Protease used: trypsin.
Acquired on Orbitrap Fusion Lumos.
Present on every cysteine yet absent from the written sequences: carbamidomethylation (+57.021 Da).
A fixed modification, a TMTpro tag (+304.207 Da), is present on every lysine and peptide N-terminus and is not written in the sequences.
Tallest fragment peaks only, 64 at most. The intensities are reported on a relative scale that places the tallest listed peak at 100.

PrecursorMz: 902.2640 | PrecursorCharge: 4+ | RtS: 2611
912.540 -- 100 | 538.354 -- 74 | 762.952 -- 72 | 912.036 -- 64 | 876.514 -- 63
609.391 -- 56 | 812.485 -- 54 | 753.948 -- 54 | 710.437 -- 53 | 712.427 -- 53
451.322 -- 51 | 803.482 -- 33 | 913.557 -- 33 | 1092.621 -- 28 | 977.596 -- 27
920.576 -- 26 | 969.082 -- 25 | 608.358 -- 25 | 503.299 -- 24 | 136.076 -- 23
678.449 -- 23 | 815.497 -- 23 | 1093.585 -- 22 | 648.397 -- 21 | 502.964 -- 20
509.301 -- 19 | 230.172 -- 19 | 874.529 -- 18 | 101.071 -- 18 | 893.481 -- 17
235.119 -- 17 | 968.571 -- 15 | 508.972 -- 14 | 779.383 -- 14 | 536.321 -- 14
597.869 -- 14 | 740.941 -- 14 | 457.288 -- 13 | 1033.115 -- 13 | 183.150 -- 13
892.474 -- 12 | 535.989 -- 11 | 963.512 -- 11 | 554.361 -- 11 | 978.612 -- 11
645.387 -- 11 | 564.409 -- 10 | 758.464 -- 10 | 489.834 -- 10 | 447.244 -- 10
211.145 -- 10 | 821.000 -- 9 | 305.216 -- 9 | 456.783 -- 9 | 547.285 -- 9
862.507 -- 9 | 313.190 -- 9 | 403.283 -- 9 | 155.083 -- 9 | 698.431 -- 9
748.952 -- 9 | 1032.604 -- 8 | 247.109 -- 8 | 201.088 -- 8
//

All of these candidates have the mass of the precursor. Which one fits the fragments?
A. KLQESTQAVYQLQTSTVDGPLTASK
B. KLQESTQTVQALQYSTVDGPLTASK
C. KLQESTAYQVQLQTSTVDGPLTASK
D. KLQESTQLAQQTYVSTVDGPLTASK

Candidate B.

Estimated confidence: confident
Matched peaks: y(1)+ 451.322, y(2)+ 538.354, y(3)+ 609.391, y(4)+ 710.437, y(6)+ 920.576, y(7)+ 977.596, y(8)+ 1092.621, b(3)++ 489.834, b(4)++ 554.361, b(5)++ 597.869, b(6)++ 648.397, b(7)++ 712.427, b(8)++ 762.952, b(9)++ 812.485, b(10)++ 876.514, b(11)++ 912.036, b(12)++ 968.571, b(13)++ 1032.604, b(8)-H2O++ 753.948, b(9)-H2O++ 803.482, GP internal 155.083, PL-CO internal 183.150, PL internal 211.145, QAL internal 313.190, imm. Q 101.071, imm. Y 136.076, tag ion 305.216, b(11)++ M+1 912.540, b(13)++ M+1 1033.115
Likely also present: SQDSGIAEMEELPVPHNIK (3+), giving y(2)+ 564.409, y(3)+ 678.449, b(5)+ 779.383, b(6)+ 892.474, b(7)+ 963.512